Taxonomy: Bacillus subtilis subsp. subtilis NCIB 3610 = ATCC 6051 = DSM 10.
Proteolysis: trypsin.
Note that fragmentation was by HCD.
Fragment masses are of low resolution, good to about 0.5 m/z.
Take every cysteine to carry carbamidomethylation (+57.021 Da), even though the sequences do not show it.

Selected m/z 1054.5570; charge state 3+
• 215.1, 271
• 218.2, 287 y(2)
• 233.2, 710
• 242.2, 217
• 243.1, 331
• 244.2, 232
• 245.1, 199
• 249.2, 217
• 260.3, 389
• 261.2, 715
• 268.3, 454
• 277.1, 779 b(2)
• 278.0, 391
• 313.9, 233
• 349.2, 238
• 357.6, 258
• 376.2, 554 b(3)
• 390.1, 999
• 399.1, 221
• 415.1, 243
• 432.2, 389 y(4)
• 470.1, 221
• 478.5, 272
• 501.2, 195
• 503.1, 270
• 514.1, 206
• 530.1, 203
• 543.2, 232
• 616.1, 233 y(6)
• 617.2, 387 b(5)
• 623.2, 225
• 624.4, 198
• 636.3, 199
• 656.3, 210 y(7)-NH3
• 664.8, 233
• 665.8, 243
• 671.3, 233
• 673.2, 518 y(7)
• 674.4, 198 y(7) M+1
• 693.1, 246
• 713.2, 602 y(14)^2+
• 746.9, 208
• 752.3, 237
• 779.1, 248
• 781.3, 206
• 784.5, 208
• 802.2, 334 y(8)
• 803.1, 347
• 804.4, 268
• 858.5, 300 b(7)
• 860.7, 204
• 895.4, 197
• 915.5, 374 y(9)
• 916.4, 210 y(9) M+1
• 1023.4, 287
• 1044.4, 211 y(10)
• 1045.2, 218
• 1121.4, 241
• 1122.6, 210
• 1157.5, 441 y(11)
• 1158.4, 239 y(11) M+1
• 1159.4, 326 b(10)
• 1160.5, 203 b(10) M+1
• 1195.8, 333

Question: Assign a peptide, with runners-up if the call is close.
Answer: IYVLQQLDEGVAYNMPAVLELEGALDVAK (prob. 99%)

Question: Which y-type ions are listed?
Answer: y2, y4, y6, y7, y8, y9, y10, y11 and y14.

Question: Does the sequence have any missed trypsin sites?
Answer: Zero.